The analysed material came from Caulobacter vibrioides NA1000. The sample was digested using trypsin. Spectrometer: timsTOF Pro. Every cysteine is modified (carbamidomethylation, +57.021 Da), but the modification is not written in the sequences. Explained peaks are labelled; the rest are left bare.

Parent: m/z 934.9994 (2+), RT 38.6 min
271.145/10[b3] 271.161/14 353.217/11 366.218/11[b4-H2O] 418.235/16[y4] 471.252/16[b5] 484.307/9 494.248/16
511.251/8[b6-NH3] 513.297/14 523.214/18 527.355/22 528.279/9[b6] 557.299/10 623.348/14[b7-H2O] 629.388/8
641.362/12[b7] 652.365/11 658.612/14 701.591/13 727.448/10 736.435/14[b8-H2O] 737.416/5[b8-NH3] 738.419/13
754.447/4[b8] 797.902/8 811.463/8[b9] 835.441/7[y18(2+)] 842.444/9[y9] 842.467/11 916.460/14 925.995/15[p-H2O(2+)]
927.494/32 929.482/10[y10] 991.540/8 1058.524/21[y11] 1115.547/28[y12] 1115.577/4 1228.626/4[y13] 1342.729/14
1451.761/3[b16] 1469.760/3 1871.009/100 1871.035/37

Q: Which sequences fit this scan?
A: QAALSGLLGESPNAAAAATR [very high]

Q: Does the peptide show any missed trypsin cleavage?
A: There are none.

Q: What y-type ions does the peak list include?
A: y4, y9, y10, y11, y12, y13 and y18.

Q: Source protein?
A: DNA gyrase subunit B (gyrB, B8GXQ0), residues 624 to 643.